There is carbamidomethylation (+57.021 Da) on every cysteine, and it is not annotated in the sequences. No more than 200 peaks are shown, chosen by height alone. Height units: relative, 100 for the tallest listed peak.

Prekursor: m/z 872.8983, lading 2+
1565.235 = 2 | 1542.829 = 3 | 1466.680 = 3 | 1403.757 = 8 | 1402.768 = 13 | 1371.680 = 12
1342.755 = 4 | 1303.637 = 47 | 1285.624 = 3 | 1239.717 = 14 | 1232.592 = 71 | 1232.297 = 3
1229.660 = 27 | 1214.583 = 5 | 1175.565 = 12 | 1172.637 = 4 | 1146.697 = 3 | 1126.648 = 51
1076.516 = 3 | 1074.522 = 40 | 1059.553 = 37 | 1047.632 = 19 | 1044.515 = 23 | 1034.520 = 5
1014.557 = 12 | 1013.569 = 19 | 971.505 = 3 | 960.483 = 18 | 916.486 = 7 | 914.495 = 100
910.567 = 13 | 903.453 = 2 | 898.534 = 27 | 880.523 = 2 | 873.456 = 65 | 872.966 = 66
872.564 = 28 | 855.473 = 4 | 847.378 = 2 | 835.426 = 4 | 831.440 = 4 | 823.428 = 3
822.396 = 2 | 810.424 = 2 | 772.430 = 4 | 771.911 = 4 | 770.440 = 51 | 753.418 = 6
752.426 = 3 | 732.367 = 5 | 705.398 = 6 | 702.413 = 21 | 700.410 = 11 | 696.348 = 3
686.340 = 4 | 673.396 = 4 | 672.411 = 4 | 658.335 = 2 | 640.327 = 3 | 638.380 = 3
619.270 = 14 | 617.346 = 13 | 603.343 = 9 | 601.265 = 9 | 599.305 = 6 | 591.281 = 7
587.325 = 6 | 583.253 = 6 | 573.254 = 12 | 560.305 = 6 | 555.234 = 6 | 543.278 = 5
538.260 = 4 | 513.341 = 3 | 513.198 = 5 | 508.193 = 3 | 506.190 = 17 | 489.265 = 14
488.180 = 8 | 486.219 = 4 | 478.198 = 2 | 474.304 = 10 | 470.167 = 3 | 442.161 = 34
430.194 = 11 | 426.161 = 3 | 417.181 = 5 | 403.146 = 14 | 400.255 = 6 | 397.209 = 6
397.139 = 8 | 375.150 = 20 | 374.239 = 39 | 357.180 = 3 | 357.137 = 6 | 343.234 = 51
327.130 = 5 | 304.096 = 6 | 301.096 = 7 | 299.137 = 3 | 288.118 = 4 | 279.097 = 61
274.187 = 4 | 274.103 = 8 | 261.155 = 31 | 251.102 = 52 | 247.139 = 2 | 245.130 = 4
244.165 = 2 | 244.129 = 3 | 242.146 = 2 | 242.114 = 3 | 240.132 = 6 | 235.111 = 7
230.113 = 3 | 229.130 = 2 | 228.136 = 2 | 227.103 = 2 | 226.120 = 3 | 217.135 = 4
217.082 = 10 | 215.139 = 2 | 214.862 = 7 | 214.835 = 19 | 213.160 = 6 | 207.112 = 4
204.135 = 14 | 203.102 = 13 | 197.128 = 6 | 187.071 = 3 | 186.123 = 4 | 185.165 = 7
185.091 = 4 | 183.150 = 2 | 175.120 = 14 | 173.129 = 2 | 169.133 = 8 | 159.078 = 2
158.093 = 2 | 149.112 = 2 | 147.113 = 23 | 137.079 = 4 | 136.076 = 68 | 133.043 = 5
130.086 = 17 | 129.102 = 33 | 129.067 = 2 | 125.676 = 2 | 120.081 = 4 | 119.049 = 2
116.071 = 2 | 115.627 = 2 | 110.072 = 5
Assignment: DYYAGTCPDVESIVR - 99%
PTMs: only the fixed ones
Formula: C75H113N19O27S
Calculated mass: 1743.7774 Da
Error: +2.7 ppm
Bond coverage: 11 of 14
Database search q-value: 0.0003
Measured neutral mass: 1743.782 Da
Order taken from the database: D1-Y2, P8-D9, S12-I13
What each peak is:
133.043 Imm-C(cam)
136.076 Imm-Y
137.079 Imm-Y isotope
158.093 y1-NH3
175.120 y1
230.113 AGT internal
251.102 a2
274.187 y2
279.097 b2
442.161 b3
474.304 y4
513.198 b4
603.343 y5
702.413 y6
914.495 y8
1074.522 y9
1175.565 y10
1214.583 y11-H2O
1232.592 y11
1285.624 y12-H2O
1303.637 y12
1466.680 y13

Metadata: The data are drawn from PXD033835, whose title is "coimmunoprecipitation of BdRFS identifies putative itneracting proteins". organism=Brachypodium distachyon. Recorded for this sample: material: leaf; health: healthy; extract: co-immunoprecipitation eluate, in-gel trypsin digest. Peptides were produced with trypsin as the protease. Spectra were acquired on Q Exactive HF. Processing: isotope clusters collapsed and converted to charge 1; other peaks left as measured.